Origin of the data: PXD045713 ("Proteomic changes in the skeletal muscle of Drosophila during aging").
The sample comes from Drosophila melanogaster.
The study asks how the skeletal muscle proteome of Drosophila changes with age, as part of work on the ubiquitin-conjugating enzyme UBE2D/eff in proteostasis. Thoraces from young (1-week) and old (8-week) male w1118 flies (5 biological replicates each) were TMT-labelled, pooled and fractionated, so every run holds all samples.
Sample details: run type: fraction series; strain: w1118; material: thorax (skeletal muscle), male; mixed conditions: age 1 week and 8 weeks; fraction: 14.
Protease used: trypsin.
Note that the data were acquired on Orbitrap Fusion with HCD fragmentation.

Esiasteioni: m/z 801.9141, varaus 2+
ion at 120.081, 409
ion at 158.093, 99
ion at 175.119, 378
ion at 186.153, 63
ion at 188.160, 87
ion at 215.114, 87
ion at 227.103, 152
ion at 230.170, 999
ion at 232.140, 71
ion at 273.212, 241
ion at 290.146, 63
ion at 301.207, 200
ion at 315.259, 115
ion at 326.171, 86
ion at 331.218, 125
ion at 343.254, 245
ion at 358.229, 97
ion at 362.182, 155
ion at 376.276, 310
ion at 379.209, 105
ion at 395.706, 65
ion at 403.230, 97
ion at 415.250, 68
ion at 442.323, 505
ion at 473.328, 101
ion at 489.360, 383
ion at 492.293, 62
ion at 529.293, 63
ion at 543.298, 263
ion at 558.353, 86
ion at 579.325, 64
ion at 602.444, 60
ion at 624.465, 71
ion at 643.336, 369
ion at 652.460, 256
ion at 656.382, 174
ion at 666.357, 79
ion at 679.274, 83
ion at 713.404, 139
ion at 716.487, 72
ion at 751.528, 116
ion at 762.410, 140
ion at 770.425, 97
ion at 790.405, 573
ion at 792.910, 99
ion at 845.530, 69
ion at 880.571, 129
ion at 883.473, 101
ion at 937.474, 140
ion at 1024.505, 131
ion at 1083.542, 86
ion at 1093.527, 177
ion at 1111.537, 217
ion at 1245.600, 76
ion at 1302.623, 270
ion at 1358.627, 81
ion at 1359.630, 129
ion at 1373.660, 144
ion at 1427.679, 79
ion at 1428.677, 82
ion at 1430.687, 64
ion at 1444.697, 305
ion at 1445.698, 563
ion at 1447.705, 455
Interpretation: (tmt)-AGGGGGGFFSSIFGR
How sure: 99%
Elemental formula: C70[13C]4H108N19[15N]O20; Calculated mass: 1601.8153 Da; Precursor error: -1.0 ppm; Matched intensity: 48%; Backbone bonds with an ion: 12 of 14; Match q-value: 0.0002; Protein's organism: Drosophila melanogaster; Measured neutral mass: 1601.814 Da; Residues the ladder does not order: none
Peak assignments:
- 230.170: cleaved tag
- 790.405: b8+
- 120.081: immonium F
- 175.119: y1+
- 643.336: b7+
- 1302.623: y14+
- 273.212: a1+
- 1111.537: b11+
- 301.207: b1+
- 1093.527: b11-H2O+
- 362.182: y3-NH3+
- 937.474: b9+
- 762.410: a8+
- 1024.505: b10+
- 379.209: y3+
- 158.093: y1-NH3+
- 792.910: parent-H2O++
- 358.229: b2+
- 215.114: y2-NH3+
- 1083.542: a11+
- 666.357: y6+
- 1245.600: y13+
- 232.140: y2+
- 415.250: b3+
- 579.325: y5+
- 529.293: b5+
- 492.293: y4+